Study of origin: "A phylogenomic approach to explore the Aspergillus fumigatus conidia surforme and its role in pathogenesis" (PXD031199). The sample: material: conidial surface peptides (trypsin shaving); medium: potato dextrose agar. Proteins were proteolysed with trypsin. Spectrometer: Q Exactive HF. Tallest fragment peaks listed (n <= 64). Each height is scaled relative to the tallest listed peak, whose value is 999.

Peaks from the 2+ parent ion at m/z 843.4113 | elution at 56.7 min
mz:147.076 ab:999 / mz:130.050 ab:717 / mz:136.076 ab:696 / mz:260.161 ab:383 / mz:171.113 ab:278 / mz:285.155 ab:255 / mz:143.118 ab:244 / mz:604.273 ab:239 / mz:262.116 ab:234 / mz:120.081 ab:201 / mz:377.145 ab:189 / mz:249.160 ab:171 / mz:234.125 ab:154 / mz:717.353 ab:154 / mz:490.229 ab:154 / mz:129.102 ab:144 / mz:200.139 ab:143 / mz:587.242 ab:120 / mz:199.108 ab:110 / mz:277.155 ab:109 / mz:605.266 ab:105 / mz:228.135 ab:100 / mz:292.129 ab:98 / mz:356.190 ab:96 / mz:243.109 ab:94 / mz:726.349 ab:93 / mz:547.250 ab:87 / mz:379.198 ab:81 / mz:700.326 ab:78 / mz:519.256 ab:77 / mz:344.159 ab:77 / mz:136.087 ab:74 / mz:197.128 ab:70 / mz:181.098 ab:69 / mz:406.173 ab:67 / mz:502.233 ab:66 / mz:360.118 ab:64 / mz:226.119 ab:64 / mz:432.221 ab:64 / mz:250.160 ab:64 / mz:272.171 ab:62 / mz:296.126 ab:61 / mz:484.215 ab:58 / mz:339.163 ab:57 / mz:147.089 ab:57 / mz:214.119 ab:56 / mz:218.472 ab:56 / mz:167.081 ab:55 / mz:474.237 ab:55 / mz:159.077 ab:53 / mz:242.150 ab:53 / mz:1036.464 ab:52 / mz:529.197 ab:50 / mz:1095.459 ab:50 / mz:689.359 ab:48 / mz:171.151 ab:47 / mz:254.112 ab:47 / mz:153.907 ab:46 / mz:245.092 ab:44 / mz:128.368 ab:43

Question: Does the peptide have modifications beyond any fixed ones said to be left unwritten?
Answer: No modification to report.

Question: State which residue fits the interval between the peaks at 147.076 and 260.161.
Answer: Gap 113.085: leucine or isoleucine (L/I), residue mass 113.084.

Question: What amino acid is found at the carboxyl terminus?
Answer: Q, that is, glutamine.

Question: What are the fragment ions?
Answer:
* 147.08 = y1 +Q
* 260.16 = y2 +I
* 171.11 = b2 +AV
* 285.16 = b3 +N
* 432.22 = b4 +F
* 547.25 = b5 +D
* 1036.46 = b9
* 130.05 = y1-NH3
* 242.15 = y2-H2O
* 143.12 = a2
* 519.26 = a5
* 181.10 = int(PT-H2O)
* 199.11 = int(PT)
* 200.14 = int(NI-CO)
* 214.12 = int(VN)
* 228.14 = int(NI)
* 234.13 = int(NF-CO)
* 243.11 = int(QN)
* 249.16 = int(IY-CO)
* 262.12 = int(NF)
* 277.16 = int(IY)
* 292.13 = int(YQ)
* 356.19 = int(QNI)
* 377.15 = int(NFD)
* 406.17 = int(YQN)
* 490.23 = int(PTYQ)
* 604.27 = int(PTYQN)
* 717.35 = int(PTYQNI)
* 120.08 = Imm-F
* 136.08 = Imm-Y

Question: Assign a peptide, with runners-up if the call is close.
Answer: AVNFDPTYQNIYIQ
Probability: 99%
Also possible: none

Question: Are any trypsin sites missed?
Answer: None present.

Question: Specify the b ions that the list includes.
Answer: b2, b3, b4, b5 and b9.

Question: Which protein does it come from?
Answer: Secreted glycosidase ARB_07629 (CNMCM8927_004305, A0AAN6BJH9, Aspergillus lentulus), residues 722 to 735 (other genes whose proteins hold it: 3).